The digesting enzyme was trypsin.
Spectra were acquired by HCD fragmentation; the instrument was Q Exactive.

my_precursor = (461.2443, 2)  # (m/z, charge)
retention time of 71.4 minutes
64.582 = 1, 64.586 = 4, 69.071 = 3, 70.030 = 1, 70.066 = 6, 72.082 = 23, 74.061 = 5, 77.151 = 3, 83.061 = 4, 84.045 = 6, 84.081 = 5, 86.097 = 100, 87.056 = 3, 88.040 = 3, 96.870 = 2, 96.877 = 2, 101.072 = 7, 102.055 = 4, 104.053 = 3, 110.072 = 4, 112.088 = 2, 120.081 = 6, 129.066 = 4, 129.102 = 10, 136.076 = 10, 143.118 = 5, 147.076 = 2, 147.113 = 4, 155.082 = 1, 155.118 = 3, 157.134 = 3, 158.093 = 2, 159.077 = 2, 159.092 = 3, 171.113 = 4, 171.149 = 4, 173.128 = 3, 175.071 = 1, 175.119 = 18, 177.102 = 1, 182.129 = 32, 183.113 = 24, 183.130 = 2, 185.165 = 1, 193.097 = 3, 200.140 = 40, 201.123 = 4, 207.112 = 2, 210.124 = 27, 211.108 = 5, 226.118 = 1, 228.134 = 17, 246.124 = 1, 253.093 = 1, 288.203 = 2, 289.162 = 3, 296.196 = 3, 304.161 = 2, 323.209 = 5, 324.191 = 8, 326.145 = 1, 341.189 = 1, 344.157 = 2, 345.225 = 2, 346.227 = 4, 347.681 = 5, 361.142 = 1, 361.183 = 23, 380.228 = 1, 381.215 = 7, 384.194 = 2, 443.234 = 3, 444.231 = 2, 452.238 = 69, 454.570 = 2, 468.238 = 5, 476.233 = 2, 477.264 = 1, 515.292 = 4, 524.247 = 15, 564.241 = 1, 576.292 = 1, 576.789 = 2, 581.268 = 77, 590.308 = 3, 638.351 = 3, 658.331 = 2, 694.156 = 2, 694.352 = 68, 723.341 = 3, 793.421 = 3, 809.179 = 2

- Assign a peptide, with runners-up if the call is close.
  QVIGYGER (confidence 99%)

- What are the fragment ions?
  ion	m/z
y1	175.119
y2	304.161
y3	361.183
y4	524.247
y5	581.268
y6	694.352
y6²⁺	347.681
y7	793.421
b2	228.134
y1-NH3	158.093
y3-NH3	344.157
y5-NH3	564.241
b2-H2O	210.124
b2-NH3	211.108
b3-H2O	323.209
b3-NH3	324.191
b4-H2O	380.228
b4-NH3	381.215
a1	101.072
a2	200.140
prec-H2O²⁺	452.238
int(IG-CO)	143.118
int(IG)	171.113
immonium V	72.082
immonium E-H2O	84.045
immonium L/I	86.097
immonium E	102.055
immonium R-NH3	112.088
immonium Y	136.076

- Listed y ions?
  y1, y2, y3, y4, y5, y6 and y7.